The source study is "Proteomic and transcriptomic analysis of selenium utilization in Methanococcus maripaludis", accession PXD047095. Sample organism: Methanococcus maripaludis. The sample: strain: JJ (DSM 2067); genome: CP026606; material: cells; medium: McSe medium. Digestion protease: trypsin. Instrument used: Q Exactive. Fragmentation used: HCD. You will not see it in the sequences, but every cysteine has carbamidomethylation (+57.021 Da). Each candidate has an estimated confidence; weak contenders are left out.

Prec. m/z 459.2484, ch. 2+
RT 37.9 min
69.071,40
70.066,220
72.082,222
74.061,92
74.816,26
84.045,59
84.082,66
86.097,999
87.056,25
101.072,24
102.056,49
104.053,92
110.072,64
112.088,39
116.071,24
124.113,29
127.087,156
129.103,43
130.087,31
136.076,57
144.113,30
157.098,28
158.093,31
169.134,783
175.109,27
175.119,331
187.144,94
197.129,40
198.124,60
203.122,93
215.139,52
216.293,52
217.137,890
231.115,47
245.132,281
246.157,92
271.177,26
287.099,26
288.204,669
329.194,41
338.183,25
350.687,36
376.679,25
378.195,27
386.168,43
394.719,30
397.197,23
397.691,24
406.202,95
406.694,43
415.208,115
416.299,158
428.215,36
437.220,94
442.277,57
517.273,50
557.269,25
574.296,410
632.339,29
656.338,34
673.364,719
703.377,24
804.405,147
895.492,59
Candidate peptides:
#1 IMVGNDIR, 99%
Chemical formula: C38H68N12O12S
Calculated mass: 916.4800 Da
Precursor mass error: +2.4 ppm
Share of listed intensity explained: 63%
Bond coverage: 6 of 7
Precursor neutral mass: 916.482 Da
Matched peaks:
y(1)	175.119
y(2)	288.204
y(4)	517.273
y(5)	574.296
y(6)	673.364
y(7)	804.405
b(2)	245.132
y(1)-NH3	158.093
y(2)-NH3	271.177
y(5)-NH3	557.269
y(6)-NH3	656.338
a(2)	217.137
int(VG-CO)	129.103
int(VG)	157.098
int(MV-CO)	203.122
int(MV)	231.115
int(GND)	287.099
int(VGND)	386.168
V immonium	72.082
L/I immonium	86.097
N immonium	87.056
M immonium	104.053
R-NH3 immonium	112.088